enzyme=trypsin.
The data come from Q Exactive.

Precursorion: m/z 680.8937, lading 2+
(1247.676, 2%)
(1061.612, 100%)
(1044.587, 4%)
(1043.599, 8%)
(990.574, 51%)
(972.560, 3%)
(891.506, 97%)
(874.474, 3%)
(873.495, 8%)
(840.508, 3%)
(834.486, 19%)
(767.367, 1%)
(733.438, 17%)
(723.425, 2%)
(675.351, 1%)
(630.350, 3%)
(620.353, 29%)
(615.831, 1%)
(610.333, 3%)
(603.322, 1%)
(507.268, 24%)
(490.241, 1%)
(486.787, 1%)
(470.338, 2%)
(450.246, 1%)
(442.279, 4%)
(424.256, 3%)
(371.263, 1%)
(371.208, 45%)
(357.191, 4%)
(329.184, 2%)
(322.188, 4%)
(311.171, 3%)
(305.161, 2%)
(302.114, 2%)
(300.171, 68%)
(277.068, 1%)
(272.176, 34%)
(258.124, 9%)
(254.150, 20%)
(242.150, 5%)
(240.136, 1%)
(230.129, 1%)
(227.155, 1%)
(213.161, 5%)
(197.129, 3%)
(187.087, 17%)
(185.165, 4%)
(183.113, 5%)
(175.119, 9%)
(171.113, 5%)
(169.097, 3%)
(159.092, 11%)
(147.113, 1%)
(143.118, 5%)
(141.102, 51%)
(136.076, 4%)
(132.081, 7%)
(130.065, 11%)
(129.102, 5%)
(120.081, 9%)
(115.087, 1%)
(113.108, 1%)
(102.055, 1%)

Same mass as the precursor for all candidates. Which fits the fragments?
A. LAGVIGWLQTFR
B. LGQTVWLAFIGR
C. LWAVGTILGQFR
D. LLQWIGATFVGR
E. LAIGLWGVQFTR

C, peptide LWAVGTILGQFR.

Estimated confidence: almost certain
Marked peaks:
1061.612,y10
891.506,y8
300.171,b2
990.574,y9
371.208,b3
272.176,a2
620.353,y5
507.268,y4
834.486,y7
733.438,y6
159.092,imm W
258.124,internal-WA
120.081,imm F
175.119,y1
1043.599,y10-H2O
873.495,y8-H2O
171.113,internal-AV
143.118,internal-AV-CO
322.188,y2
1044.587,y10-NH3
357.191,internal-WAV
874.474,y8-NH3
610.333,b6-H2O
972.560,y9-H2O
723.425,b7-H2O
329.184,internal-AVGT
305.161,y2-NH3
230.129,internal-WA-CO
615.831,y11-NH3++
490.241,y4-NH3
450.246,y3
603.322,y5-NH3
486.787,y9-H2O++